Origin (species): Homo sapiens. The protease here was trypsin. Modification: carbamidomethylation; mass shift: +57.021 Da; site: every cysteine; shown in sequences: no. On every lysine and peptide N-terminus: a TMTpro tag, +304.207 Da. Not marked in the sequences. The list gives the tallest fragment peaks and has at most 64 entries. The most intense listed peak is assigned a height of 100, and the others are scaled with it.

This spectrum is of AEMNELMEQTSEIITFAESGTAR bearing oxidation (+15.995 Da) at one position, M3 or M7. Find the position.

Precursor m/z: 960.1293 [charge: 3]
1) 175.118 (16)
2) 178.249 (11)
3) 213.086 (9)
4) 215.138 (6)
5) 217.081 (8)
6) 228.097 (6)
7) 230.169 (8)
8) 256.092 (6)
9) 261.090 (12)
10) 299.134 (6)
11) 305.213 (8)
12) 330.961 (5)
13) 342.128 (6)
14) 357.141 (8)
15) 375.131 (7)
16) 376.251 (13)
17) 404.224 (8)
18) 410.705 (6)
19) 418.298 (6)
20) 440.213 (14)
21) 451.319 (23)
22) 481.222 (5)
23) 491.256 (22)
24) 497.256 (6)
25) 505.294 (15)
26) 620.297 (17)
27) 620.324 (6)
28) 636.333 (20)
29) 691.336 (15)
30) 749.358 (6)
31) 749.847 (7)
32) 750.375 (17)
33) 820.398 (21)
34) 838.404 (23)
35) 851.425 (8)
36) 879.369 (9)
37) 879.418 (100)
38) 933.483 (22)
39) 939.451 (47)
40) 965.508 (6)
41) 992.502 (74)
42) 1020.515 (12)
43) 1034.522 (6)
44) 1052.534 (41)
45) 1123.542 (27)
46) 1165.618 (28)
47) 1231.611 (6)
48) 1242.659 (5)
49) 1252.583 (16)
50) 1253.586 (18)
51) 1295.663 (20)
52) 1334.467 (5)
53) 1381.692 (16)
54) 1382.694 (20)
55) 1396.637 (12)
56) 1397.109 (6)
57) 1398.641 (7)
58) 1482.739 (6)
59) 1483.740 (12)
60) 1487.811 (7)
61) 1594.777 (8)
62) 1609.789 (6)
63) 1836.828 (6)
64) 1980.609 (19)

The observation of b3 at 636.333, b4 at 750.375 and b5 at 879.418 is consistent with M7 and inconsistent with M3. Localized to M7: AEMNELM(+15.99)EQTSEIITFAESGTAR.

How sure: confident
Matched peaks:
175.118 → y1
215.138 → int(IT)
217.081 → int(SE)
261.090 → int(EM)
305.213 → intact tag
375.131 → int(EMN)
376.251 → b1
404.224 → y4
491.256 → y5
505.294 → b2
620.297 → y6
636.333 → b3
691.336 → y7
750.375 → b4
820.398 → y8-H2O
838.404 → y8
851.425 → a5
879.418 → b5
939.451 → y9
992.502 → b6
1034.522 → y10-H2O
1052.534 → y10
1165.618 → y11
1381.692 → y13
1382.694 → y13 13C
1396.637 → b9
1482.739 → y14